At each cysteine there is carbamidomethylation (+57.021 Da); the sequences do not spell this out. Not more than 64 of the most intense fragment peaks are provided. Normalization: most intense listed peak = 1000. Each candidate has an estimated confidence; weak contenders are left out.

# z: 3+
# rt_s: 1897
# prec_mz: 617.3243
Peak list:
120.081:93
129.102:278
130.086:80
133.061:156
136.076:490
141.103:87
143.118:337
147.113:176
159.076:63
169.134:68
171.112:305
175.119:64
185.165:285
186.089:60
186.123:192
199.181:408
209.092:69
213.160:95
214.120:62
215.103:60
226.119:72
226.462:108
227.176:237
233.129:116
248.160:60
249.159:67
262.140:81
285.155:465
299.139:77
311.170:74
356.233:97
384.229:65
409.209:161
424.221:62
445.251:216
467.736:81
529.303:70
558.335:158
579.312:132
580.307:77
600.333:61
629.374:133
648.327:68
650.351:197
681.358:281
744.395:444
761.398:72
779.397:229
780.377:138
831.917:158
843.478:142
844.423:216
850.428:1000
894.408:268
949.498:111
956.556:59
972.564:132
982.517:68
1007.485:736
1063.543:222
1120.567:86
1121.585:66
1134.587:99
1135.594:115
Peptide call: AVQSNHEGALVDAIQAAR
Probability correct: 90%
PTMs: none
Formula: C77H128N26O27
Theoretical neutral mass: 1848.9442 Da
Intensity explained: 27%
Precursor neutral mass: 1848.951 Da
Order taken from the database: A1-V2, Q3-A9, Q15-A17
Explained peaks: a2+ (143.118) | b2+ (171.112) | y1+ (175.119) | y4+ (445.251) | y5+ (558.335) | y6+ (629.374) | y7+ (744.395) | y16-NH3++ (831.917) | y8+ (843.478) | b9+ (894.408) | y9+ (956.556) | b10+ (1007.485)

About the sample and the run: FLAG immunoprecipitation from cell lysates; reduction with TCEP, alkylation with iodoacetamide, trypsin digestion 16 h at 37 °C, C18 cleanup; LC-MS/MS on Orbitrap, Proteome Discoverer results. Sample conditions: organism: Mycobacterium smegmatis; material: cell lysate immunoprecipitate; treatment: anti-FLAG pull-down; time: 12 h growth. The digestion used trypsin. Acquisition: HCD on orbitrap.